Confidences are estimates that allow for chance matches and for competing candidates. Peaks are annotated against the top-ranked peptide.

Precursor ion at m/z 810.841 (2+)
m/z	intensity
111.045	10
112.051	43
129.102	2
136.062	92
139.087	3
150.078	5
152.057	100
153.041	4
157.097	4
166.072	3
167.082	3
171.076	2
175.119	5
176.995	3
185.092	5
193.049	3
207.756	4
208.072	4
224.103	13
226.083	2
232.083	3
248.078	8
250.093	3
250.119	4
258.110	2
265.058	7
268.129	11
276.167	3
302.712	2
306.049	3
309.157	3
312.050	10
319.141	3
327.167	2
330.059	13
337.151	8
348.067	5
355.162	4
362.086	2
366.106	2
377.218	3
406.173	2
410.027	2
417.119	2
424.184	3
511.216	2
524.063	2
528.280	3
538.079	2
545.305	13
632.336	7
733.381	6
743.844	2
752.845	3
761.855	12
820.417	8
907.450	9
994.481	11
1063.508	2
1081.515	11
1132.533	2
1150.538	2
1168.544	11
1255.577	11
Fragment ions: 175.119 [y1+ +R]; 276.167 [y2+ +T]; 377.218 [y3+ +T]; 545.305 [y5+ +PA]; 632.336 [y6+ +S]; 733.381 [y7+ +T]; 820.417 [y8+ +S]; 907.450 [y9+ +S]; 994.481 [y10+ +S]; 1081.515 [y11+ +S]; 1168.544 [y12+ +S]; 1255.577 [y13+ +S]; 265.058 [b2+ +S(+79.97)P]; 366.106 [b3+ +T]; 528.280 [y5-NH3+]; 1063.508 [y11-H2O+]; 1150.538 [y12-H2O+]; 167.082 [b2-H3PO4+]; 268.129 [b3-H3PO4+]; 355.162 [b4-H3PO4+]; 761.855 [precursor-H3PO4++]
Candidate sequences:
1. S(+79.97)PTSSSSSSTSPATTR: 0.90
2. SPT(+79.97)SSSSSSTSPATTR: 0.05
These differ only in where the modification sits.
Modifications: phosphorylation on S1
Elemental formula: C59H102N19O32P
Calculated monoisotopic mass: 1619.6676 Da
Intensity explained: 27%
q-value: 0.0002
Protein's organism: Neurospora crassa
Measured neutral mass: 1619.667 Da

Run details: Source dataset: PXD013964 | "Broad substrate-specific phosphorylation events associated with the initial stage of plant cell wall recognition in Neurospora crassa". Organism(s): Neurospora crassa. Conditions of this sample: strain: FGSC 2489; genotype: wild type; medium: Vogel's salts, pre-grown on 2% sucrose; treatment: cellobiose; dose: 0.5%; time: 2 minute; extract: IMAC phosphopeptide enrichment. Digestion enzyme: trypsin. Note that the instrument was Q Exactive.